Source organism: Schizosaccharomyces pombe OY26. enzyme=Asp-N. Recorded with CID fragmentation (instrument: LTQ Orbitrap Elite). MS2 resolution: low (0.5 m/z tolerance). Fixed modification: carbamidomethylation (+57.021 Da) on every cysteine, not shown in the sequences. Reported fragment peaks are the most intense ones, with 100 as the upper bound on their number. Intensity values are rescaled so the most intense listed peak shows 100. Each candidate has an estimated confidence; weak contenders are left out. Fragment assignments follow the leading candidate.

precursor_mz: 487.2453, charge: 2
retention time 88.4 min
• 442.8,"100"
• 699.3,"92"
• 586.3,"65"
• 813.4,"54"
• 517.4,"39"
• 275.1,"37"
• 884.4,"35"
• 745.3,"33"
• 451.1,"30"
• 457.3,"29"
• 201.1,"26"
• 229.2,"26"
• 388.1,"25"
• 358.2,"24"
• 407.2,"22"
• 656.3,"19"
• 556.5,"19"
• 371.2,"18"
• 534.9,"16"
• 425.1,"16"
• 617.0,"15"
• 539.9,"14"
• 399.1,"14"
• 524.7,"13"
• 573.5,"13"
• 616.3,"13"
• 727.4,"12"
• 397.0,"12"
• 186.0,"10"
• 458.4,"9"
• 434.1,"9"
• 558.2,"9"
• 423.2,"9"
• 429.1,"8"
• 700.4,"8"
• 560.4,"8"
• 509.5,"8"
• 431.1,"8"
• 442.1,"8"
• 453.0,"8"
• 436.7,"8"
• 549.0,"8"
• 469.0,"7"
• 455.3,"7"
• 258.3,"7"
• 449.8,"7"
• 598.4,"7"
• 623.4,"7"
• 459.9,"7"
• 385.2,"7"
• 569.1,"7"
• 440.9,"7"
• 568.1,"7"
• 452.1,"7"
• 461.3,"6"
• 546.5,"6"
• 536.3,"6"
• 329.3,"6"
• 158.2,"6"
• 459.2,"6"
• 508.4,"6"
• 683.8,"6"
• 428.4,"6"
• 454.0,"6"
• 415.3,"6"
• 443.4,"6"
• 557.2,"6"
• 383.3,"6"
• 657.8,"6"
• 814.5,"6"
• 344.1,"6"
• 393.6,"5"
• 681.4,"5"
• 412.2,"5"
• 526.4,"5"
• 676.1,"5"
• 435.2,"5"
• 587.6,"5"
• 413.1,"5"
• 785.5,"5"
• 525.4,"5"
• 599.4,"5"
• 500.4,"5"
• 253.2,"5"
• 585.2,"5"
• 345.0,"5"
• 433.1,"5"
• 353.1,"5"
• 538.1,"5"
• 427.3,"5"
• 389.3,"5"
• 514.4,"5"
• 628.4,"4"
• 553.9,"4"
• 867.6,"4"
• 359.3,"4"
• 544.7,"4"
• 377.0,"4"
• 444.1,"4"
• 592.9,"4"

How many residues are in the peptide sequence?
The peptide has 9 residues.

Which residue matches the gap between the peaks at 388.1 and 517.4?
Observed 129.3, residue mass 129.0, matched to glutamate (E).

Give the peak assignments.
y3 +NAA 275.1, y4 +I 388.1, y5 +E 517.4, y6 +V 616.3, y7 +E 745.3, b2 +DI 229.2, b3 +E 358.2, b4 +V 457.3, b5 +E 586.3, b6 +I 699.3, b7 +N 813.4, b8 +A 884.4, y4-NH3 371.2, y7-H2O 727.4, b6-H2O 681.4, a2 201.1, a5 558.2, b3+i 359.3, y4+i 389.3, b4+i 458.4, b6+i 700.4, b7+i 814.5

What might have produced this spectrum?
DIEVEINAA
Match probability: 99%
Competing matches: n/a

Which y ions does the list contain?
y3, y4, y5, y6 and y7.

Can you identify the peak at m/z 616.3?
You are looking at y6 at m/z 616.3, which corresponds to the last 6 residues (VEINAA), charge 1+.

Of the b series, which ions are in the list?
b2, b3, b4, b5, b6, b7 and b8.